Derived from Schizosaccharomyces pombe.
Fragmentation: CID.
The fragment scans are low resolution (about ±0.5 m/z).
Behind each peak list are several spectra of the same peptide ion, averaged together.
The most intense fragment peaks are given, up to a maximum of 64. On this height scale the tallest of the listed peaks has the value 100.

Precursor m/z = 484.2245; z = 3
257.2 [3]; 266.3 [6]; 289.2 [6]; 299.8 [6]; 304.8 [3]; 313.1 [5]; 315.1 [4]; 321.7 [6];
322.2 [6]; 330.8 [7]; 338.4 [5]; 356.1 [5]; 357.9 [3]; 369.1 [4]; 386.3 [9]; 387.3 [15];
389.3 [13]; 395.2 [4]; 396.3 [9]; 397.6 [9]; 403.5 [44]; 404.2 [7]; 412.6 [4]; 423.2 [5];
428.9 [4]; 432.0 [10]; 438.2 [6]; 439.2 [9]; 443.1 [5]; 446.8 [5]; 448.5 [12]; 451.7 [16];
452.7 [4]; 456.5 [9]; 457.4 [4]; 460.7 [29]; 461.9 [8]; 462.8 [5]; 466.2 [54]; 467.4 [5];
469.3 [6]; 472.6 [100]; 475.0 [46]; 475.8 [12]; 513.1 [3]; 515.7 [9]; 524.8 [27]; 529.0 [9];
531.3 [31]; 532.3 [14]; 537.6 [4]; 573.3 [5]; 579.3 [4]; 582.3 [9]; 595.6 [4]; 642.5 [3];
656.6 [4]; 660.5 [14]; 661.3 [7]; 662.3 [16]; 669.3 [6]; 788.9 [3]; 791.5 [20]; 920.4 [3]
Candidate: KLM(+15.99)EGSEEQNNR (prob. 99%)
Modifications: oxidation on M3 | Calculated mass: 1449.6518 Da | Share of listed intensity explained: 32% | From protein: Probable NADH-ubiquinone oxidoreductase C3A11.07, mitochondrial (SPAC3A11.07, O14121) | Position in protein: 375-386 | Protein's organism: Schizosaccharomyces pombe | Stretches of unproven order: K1-M3, E4-E7, N11-R12
Assignments: 289.2 [y2]; 403.5 [y3]; 531.3 [y4]; 660.5 [y5]; 389.3 [b3]; 791.5 [b7]; 396.3 [b7++]; 920.4 [b8]; 460.7 [b8++]; 524.8 [b9++]; 451.7 [b8-H2O++]; 386.3 [y3-NH3 or y6-H2O++]; 532.3 [y4 M+1]